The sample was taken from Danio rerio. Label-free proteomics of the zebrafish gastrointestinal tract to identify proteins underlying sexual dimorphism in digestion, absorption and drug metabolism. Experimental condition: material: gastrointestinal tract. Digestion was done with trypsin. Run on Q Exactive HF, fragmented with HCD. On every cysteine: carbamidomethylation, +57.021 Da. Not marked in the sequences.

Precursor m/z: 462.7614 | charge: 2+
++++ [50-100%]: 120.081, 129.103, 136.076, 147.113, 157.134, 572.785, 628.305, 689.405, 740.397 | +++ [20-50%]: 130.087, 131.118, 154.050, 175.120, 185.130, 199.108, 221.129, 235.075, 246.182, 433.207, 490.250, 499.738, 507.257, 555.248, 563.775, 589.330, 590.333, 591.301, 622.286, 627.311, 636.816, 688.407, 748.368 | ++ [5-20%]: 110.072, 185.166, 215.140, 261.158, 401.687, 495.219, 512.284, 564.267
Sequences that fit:
1. AIIDHEVK (0.99)
Mods: none
Theoretical neutral mass: 923.5076 Da
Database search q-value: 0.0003
Source protein: Acyl-protein thioesterase 2 isoform X1 (lypla2, A0AC58HXN1)
Observed mass: 923.508 Da
Fragment ions: 147.113 y1, 246.182 y2, 512.284 y4, 627.311 y5, 740.397 y6, 185.130 b2, 129.103 y1-18, 130.087 y1-17, 157.134 a2, 495.219 int. IDHE, 110.072 Imm-H